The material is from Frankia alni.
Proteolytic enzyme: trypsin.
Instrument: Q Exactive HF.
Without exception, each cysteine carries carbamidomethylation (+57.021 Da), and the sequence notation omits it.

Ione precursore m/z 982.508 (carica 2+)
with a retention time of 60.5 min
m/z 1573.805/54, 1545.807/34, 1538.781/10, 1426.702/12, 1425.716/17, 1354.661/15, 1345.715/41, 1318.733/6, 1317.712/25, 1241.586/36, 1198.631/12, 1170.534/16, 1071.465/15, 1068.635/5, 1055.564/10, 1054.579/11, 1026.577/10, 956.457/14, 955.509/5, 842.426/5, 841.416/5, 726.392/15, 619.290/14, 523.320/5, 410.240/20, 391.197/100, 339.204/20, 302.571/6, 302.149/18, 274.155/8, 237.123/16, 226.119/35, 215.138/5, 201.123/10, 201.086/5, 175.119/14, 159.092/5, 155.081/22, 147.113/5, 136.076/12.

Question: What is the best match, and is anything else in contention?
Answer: SLPQLAIAVDDDGFLYAR (99%)

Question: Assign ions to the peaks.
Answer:
  136.076 immonium Y
  175.119 y1
  201.123 b2
  339.204 internal LPQ
  410.240 internal PQLA
  523.320 internal PQLAI
  726.392 y6
  841.416 y7
  842.426 y7 isotope
  956.457 y8
  1071.465 y9
  1170.534 y10
  1241.586 y11
  1354.661 y12
  1425.716 y13
  1538.781 y14